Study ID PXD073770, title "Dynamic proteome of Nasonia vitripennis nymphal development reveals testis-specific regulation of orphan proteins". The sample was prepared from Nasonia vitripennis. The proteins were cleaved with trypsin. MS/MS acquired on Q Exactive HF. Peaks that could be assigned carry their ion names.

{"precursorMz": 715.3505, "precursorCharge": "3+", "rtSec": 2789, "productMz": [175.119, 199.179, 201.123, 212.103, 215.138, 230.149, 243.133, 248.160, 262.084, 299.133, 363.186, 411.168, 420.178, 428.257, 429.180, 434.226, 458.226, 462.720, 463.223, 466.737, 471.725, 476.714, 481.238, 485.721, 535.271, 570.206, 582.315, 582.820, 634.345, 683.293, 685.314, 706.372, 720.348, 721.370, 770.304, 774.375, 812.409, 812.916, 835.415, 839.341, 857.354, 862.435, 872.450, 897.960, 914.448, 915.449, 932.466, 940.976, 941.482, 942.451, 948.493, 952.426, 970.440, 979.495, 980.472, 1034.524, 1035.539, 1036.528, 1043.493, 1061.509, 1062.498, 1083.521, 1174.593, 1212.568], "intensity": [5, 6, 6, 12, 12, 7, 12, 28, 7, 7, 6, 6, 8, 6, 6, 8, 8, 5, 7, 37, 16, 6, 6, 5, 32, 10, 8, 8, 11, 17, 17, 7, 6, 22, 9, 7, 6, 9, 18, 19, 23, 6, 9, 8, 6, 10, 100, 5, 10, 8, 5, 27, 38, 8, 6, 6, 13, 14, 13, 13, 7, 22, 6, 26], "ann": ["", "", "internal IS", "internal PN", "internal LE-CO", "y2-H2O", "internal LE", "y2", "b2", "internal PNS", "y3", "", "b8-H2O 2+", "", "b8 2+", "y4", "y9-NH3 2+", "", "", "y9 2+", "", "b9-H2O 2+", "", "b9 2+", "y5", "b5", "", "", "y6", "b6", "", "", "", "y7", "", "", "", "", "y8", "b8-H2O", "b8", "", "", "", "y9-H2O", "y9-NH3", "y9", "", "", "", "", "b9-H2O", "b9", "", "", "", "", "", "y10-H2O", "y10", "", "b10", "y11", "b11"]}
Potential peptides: {"C(cam)TNGHISSILEPNSVTADTK": 0.99}
Elemental formula: C88H146N26O34S; Monoisotopic mass: 2143.0215 Da; Precursor error: +3.8 ppm; Intensity explained: 71%; Source protein: Serpin domain-containing protein (A0A7M7H4H3)